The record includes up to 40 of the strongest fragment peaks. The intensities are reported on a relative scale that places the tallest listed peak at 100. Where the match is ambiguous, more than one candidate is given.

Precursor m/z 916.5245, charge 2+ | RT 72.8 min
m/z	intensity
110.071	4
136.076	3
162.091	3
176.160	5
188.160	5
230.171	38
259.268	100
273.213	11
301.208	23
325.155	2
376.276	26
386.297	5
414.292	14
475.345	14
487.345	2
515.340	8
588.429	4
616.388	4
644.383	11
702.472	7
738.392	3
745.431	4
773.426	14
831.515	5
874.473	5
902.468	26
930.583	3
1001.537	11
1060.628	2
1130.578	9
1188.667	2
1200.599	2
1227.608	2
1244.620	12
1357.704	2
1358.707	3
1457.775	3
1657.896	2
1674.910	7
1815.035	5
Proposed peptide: (+229.16)-ALTEEEVENIVK(+229.16), 0.99
Elemental formula: C75[13C]8H140N16[15N]2O27 | Mass error: +0.0 ppm | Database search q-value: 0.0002 | Order not fixed by the main ion series: none
Interpreted peaks: y1 = 376.276; y2 = 475.345; y3 = 588.429; y4 = 702.472; y5 = 831.515; y6 = 930.583; y8 = 1188.667; b1 = 301.208; b2 = 414.292; b3 = 515.340; b4 = 644.383; b5 = 773.426; b6 = 902.468; b7 = 1001.537; b8 = 1130.578; b9 = 1244.620; b10 = 1357.704; a1 = 273.213; a2 = 386.297; a3 = 487.345; a4 = 616.388; a5 = 745.431; a6 = 874.473; tag ion = 230.171; b10+i = 1358.707

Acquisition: The origin of the sample is Bacillus subtilis PY79. The sample: strain: PY79; material: mature spores; extract: high pH reversed-phase peptide fraction; fraction: 2. Protease for the digest: trypsin. Source instrument: Orbitrap Fusion.